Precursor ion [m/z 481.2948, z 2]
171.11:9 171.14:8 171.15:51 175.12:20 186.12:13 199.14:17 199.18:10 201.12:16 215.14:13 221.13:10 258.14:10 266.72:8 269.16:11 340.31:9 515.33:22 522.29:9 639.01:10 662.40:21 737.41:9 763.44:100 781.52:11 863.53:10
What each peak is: {"175.12": "y1", "515.33": "y4", "662.40": "y5", "763.44": "y6", "199.14": "b2", "171.15": "a2", "201.12": "int(VT)"}
Ranked matches: {"VVTFNLIR": 0.99}
Mods: none
Elemental formula: C45H76N12O11
Intensity explained: 62%
Bond coverage: 4 of 7
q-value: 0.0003
From protein: Metallo-beta-lactamase domain-containing protein (aq_1625, O67548)
Observed mass: 960.575 Da
Order taken from the database: N5-I7

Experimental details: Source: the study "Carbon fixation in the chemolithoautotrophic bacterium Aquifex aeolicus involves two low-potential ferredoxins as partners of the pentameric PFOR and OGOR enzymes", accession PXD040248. Sampled organism(s): Aquifex aeolicus. The sample: strain: VF5; material: cells; medium: SME mineral medium with H2/CO2 and thiosulfate; time: late exponential phase; extract: soluble fraction. The digestion used trypsin. The instrument was Q Exactive, and the fragmentation method was HCD.